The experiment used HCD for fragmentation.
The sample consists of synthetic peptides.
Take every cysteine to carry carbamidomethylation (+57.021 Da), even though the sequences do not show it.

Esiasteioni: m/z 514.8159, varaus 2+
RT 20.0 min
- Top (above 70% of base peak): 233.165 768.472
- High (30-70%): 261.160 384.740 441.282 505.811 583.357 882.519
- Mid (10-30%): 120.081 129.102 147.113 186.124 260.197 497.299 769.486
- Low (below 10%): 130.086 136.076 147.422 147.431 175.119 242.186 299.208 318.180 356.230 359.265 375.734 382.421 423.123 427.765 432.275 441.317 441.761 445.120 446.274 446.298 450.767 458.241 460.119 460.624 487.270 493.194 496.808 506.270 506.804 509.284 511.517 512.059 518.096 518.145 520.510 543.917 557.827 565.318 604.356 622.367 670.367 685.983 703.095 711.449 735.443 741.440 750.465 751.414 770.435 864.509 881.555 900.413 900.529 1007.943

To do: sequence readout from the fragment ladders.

The precursor ion (m/z 514.8159, charge 2+) has a neutral mass of 1027.617 Da.

From the C-terminus, the y series, with water plus one proton (19.018) as its origin:
y1 147.113: +128.095 = K
y2 260.197: +113.084 = L/I
y3 359.265: +99.068 = V
y4 446.298: +87.033 = S
y5 583.357: +137.059 = H
y6 711.449: +128.092 = K
y7 768.472: +57.023 = G
y8 881.555: +113.083 = L/I
Interval from the last y ion to the full peptide (MH+): 147.07 = F

b-ion series, N-terminus onward, starting at 1.007 (a proton):
b2 261.160: +260.153 = possibly F + L/I
b3 318.180: +57.020 = G
b4 446.274: +128.094 = K
b6 670.367: +224.093 = possibly H + S
b8 882.519: +212.152 = possibly L/I + V
How far from the last b ion to MH+ minus water? 128.09 = K

FLGKHSVLK, calculated mass 1027.618 Da, is the peptide that was matched. The masses do not tell L from I, so that choice is not read from the ladders.

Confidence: near certain
Peak annotations:
imm F: 120.081
y1-H2O: 129.102
y1-NH3: 130.086
y1: 147.113
internal GK: 186.124
a2: 233.165
y2-H2O: 242.186
y2: 260.197
b2: 261.160
internal LGK: 299.208
b3: 318.180
y6++: 356.230
y3: 359.265
y7-H2O++: 375.734
y7++: 384.740
y8-H2O++: 432.275
y8++: 441.282
b8++: 441.761
b4: 446.274
y4: 446.298
precursor-H2O++: 505.811
b5-H2O: 565.318
y5: 583.357
b6: 670.367
y6: 711.449
y7-H2O: 750.465
y7: 768.472
b8-H2O: 864.509
y8: 881.555
b8: 882.519